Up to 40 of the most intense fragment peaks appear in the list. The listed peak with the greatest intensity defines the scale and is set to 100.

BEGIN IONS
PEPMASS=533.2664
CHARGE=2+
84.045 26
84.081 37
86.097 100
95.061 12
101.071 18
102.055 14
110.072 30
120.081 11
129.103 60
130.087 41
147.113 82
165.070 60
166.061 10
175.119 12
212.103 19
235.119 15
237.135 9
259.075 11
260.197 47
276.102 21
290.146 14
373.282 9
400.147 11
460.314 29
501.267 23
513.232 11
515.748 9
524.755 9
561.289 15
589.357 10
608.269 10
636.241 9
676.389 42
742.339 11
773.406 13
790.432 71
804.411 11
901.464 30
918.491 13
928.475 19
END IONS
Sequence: M(+15.99)QNSESIIK
Conf.: 99%
Alternatives: none in contention
Precursor error: +1.0 ppm | Bond coverage: 8 of 8 | Neutral mass: 1064.518 Da
Fragment assignments:
m/z 86.097: immonium L/I
m/z 147.113: y1
m/z 790.432: y7
m/z 129.103: y1-H2O
m/z 260.197: y2
m/z 676.389: y6
m/z 130.087: y1-NH3
m/z 84.081: immonium K-NH3
m/z 901.464: y8-NH3
m/z 460.314: y4
m/z 84.045: immonium E-H2O
m/z 501.267: p-CH4SO^2+
m/z 276.102: b2
m/z 212.103: b2-CH4SO
m/z 101.071: immonium Q
m/z 102.055: immonium E
m/z 918.491: y8
m/z 773.406: y7-NH3
m/z 259.075: b2-NH3
m/z 742.339: b7-CH4SO
m/z 589.357: y5
m/z 524.755: p-NH3^2+
m/z 373.282: y3

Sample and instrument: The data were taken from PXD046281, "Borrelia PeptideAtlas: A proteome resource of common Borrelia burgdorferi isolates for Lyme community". Derived from Borreliella burgdorferi.